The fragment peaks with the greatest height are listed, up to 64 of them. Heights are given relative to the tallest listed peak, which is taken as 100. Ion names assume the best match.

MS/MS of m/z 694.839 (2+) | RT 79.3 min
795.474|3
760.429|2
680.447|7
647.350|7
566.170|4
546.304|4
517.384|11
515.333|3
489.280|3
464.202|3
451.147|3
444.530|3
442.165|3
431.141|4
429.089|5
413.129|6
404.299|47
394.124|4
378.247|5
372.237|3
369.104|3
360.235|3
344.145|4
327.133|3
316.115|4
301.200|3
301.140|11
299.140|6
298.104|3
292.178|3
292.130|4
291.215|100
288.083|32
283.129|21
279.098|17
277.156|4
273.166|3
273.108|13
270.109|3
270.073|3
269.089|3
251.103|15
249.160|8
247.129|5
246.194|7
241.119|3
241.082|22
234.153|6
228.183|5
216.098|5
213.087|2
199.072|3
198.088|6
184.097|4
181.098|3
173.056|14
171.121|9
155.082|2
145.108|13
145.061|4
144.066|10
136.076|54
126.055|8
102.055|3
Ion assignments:
y1: 291.215
y2: 404.299
y3: 517.384
y4: 680.447
y5: 795.474
b1: 144.066
b3: 316.115
b4: 431.141
b2-H2O: 241.082
b3-H2O: 298.104
b4-H2O: 413.129
internal-DG-CO: 145.061
internal-DG: 173.056
internal-YL-CO: 249.160
internal-DY-CO: 251.103
internal-YL: 277.156
internal-DY: 279.098
internal-DGD: 288.083
internal-DYD: 394.124
internal-DGDY: 451.147
Y immonium: 136.076
whole tag: 145.108
Leading candidate: (ac)-TDGDYDYLIK(itraq4), 99%
Modified residues: acetylation on the N-terminus and an iTRAQ 4-plex tag on K10
Chemical formula: C60[13C]3H93N12[15N]O22
Matched intensity: 66%
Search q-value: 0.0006
From protein: Ras-related protein Rab-27B (RAB27B, O00194)
Protein positions: 2-11
Organism: Homo sapiens
Measured neutral mass: 1387.663 Da
Stretches of unproven order: D2-G3

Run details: Origin (species): Homo sapiens. Sample details: strain: HCT116; material: cells; health: colorectal cancer; itraq mix: metastatic clone (116, 117) vs non-metastatic parent clone (114, 115). Digestion: trypsin. The instrument in this experiment was LTQ Orbitrap Velos.